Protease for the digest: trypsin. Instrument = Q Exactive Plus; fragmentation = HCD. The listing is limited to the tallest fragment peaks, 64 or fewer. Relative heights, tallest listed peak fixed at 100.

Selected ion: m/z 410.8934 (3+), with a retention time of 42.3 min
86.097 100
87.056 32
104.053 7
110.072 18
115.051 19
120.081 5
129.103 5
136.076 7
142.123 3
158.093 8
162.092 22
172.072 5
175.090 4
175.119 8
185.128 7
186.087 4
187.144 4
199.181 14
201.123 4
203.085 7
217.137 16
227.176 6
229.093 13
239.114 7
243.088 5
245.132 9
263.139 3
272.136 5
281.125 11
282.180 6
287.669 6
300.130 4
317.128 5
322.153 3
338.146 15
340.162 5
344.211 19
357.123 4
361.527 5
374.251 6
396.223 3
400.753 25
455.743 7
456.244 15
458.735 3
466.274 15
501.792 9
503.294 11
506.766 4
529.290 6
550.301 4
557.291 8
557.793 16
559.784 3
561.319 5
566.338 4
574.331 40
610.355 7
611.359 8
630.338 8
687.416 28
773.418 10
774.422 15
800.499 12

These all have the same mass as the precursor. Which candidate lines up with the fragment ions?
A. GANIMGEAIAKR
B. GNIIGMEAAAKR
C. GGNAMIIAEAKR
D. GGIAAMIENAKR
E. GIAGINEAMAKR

GGNAMIIAEAKR (C).

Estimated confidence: near certain, 99%
Explained peaks: 86.097 (Imm-L/I) | 87.056 (a2) | 104.053 (Imm-M) | 115.051 (b2) | 158.093 (y1-NH3) | 172.072 (internal GN) | 175.090 (internal AM-CO) | 175.119 (y1) | 185.128 (internal IA) | 186.087 (internal NA) | 199.181 (internal II-CO) | 203.085 (internal AM) | 217.137 (internal MI-CO) | 227.176 (internal II) | 229.093 (b3) | 245.132 (internal MI) | 272.136 (a4) | 287.669 (y5++) | 300.130 (b4) | 317.128 (internal NAM) | 344.211 (y6++) | 374.251 (y3) | 400.753 (y7++) | 466.274 (y8++) | 501.792 (y9++) | 503.294 (y4) | 550.301 (y10-NH3++) | 574.331 (y5) | 687.416 (y6) | 800.499 (y7)